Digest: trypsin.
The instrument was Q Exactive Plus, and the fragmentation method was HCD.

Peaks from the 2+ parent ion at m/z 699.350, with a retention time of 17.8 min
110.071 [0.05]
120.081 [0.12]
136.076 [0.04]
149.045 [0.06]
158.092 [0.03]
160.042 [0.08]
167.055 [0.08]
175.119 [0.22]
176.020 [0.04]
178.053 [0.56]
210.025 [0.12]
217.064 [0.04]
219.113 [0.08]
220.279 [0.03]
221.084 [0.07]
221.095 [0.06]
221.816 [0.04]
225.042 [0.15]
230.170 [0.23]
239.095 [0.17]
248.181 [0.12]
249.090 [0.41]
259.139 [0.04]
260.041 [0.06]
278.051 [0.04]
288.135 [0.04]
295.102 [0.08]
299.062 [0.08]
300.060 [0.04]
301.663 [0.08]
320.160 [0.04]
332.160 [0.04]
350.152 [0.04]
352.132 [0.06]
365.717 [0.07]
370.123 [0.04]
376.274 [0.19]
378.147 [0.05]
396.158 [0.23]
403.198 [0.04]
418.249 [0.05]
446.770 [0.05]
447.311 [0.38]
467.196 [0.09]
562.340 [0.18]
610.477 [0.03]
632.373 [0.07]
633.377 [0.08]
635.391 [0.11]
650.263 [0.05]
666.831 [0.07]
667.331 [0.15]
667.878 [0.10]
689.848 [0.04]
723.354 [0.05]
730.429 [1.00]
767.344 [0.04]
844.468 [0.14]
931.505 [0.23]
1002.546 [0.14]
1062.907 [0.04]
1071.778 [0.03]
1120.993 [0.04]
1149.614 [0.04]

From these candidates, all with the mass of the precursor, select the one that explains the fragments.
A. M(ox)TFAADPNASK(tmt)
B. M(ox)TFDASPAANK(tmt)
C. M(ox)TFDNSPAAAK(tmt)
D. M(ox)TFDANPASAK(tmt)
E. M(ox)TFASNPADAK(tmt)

Pick E, M(ox)TFASNPADAK(tmt).

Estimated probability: 99%
Ions assigned: immonium F 120.081, int. FA 219.113, a2 221.095, whole tag 230.170, b2 249.090, int. TFA 320.160, b3-CH4SO 332.160, y5^2 365.717, y1 376.274, b3-H2O 378.147, b3 396.158, b4-CH4SO 403.198, y2 447.311, b4 467.196, y3 562.340, y4 633.377, b6-H2O 650.263, y5 730.429, y6 844.468, y7 931.505, y8 1002.546, y9 1149.614